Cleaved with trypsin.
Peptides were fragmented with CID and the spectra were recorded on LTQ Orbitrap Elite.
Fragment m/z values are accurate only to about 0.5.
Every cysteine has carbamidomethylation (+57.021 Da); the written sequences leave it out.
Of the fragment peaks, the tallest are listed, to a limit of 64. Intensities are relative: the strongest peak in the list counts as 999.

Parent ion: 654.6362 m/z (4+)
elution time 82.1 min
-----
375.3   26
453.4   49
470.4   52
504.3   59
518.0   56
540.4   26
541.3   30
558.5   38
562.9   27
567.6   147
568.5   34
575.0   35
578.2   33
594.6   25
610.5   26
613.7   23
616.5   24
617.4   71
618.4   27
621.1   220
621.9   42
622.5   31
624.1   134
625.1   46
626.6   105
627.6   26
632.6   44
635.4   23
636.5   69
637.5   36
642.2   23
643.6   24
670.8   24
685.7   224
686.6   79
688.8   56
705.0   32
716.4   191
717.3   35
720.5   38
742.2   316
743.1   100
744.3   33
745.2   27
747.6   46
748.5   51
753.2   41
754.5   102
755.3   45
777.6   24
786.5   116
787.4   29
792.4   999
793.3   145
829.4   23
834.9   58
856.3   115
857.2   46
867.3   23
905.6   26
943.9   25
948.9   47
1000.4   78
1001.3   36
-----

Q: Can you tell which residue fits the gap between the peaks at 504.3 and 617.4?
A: Observed difference: 113.1. Matching residue: leucine or isoleucine (L/I). Residue mass: 113.1.

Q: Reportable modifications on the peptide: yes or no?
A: Negative.

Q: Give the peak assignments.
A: 375.3 (y3); 504.3 (y4); 617.4 (y5); 621.1 (y11²⁺); 685.7 (y12²⁺); 742.2 (y13²⁺); 856.3 (y15²⁺); 716.4 (y19³⁺); 754.5 (y20³⁺); 792.4 (y21³⁺); 470.4 (b4); 720.5 (b6); 777.6 (b7); 905.6 (b8); 567.6 (b10²⁺); 624.1 (b11²⁺); 618.4 (y5 M+1)

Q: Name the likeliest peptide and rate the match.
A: LKLDHLGKEVLESRLPGILELSR
P(correct): 99%